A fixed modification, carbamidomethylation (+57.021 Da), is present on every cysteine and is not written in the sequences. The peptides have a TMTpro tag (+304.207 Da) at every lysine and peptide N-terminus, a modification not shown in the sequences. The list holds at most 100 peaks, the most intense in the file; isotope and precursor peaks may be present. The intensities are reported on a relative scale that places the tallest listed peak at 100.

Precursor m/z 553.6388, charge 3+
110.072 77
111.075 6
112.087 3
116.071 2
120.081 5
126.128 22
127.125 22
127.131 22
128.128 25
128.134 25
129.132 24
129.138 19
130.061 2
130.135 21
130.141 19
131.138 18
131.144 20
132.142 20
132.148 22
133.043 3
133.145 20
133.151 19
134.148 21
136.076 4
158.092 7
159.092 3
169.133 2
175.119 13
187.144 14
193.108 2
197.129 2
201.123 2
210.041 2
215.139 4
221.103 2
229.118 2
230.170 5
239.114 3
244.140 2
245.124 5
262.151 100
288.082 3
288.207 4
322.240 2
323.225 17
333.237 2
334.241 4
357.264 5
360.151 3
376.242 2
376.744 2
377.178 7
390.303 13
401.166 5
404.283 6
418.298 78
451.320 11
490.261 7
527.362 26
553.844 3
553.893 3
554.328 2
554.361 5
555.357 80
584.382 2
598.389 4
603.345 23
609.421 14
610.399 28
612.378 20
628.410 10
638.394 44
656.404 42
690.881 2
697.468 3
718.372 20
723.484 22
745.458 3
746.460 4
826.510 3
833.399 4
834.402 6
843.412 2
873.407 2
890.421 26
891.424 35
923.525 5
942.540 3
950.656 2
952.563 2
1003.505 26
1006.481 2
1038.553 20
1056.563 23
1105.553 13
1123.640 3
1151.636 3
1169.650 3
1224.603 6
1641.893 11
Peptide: LHTLGDN(deam)LLDSR - confident, 99%
Molecular formula: C65[13C]7H120N18[15N]2O24 | Error: -0.9 ppm | Explained intensity: 79% | Cleavages seen: 11 of 11 | Order not shown by the fragments: none
Assignments:
110.072 → imm(H)
111.075 → imm(H) isotope
112.087 → imm(R-NH3)
126.128 → tag reporter
127.125 → tag reporter
127.131 → tag reporter
128.128 → tag reporter
128.134 → tag reporter
129.132 → tag reporter
129.138 → tag reporter
130.135 → tag reporter
130.141 → tag reporter
131.138 → tag reporter
131.144 → tag reporter
132.142 → tag reporter
132.148 → tag reporter
133.145 → tag reporter
133.151 → tag reporter
134.148 → tag reporter
158.092 → y1-NH3
175.119 → y1
187.144 → internal TL-CO
197.129 → internal TL-H2O
201.123 → internal N(deam)L-CO
215.139 → internal TL
221.103 → internal HT-H2O
229.118 → internal N(deam)L
239.114 → internal HT
244.140 → y2-H2O
245.124 → y2-NH3
262.151 → y2
288.082 → internal GDN(deam)
360.151 → y3-NH3
376.242 → b4-H2O++
377.178 → y3
390.303 → a1
401.166 → internal LGDN(deam)
418.298 → b1
490.261 → y4
527.362 → a2
555.357 → b2
603.345 → y5
628.410 → a3
638.394 → b3-H2O
656.404 → b3
718.372 → y6
826.510 → b5
833.399 → y7
890.421 → y8
923.525 → b6-H2O
1003.505 → y9
1038.553 → b7-H2O
1056.563 → b7
1151.636 → b8-H2O
1169.650 → b8

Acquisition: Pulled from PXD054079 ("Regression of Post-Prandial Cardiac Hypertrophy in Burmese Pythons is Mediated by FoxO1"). The sample was prepared from Python bivittatus. Sample details: material: heart ventricle tissue; mixed: pooled feeding timepoints (TMT multiplex). Enzymatic digestion was performed using trypsin. MS used: Q Exactive HF-X. Charge deconvolution was applied to those fragments whose charge was readable.